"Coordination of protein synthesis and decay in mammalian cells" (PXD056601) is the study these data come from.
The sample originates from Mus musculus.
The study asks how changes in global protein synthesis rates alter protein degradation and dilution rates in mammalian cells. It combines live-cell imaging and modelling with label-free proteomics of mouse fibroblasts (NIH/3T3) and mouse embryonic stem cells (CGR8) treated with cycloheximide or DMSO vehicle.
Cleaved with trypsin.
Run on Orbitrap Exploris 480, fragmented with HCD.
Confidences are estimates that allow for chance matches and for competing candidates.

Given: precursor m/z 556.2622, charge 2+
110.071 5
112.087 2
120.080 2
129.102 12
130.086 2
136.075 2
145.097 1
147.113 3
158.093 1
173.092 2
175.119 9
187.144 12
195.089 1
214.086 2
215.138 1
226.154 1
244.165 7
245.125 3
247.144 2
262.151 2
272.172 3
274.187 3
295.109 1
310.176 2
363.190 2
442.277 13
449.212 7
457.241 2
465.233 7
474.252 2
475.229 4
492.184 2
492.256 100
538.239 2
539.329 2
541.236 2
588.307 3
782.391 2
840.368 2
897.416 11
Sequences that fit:
  TAVFDDC(+57.02)RK	0.90
Theoretical neutral mass: 1110.5128 Da
Precursor error: -2.6 ppm
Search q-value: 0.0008
Protein: Syntaxin-binding protein 3 (Stxbp3, Q60770)
Neutral mass: 1110.510 Da
Assignments:
110.071 5 unassigned
112.087 2 immonium R-NH3
120.080 2 immonium F
129.102 12 y1-H2O
130.086 2 y1-NH3
136.075 2 unassigned
145.097 1 a2
147.113 3 y1
158.093 1 unassigned
173.092 2 b2
175.119 9 unassigned
187.144 12 unassigned
195.089 1 unassigned
214.086 2 unassigned
215.138 1 unassigned
226.154 1 unassigned
244.165 7 a3
245.125 3 unassigned
247.144 2 unassigned
262.151 2 unassigned
272.172 3 unassigned
274.187 3 unassigned
295.109 1 unassigned
310.176 2 unassigned
363.190 2 unassigned
442.277 13 unassigned
449.212 7 unassigned
457.241 2 unassigned
465.233 7 unassigned
474.252 2 unassigned
475.229 4 unassigned
492.184 2 unassigned
492.256 100 unassigned
538.239 2 unassigned
539.329 2 unassigned
541.236 2 unassigned
588.307 3 unassigned
782.391 2 unassigned
840.368 2 y6
897.416 11 unassigned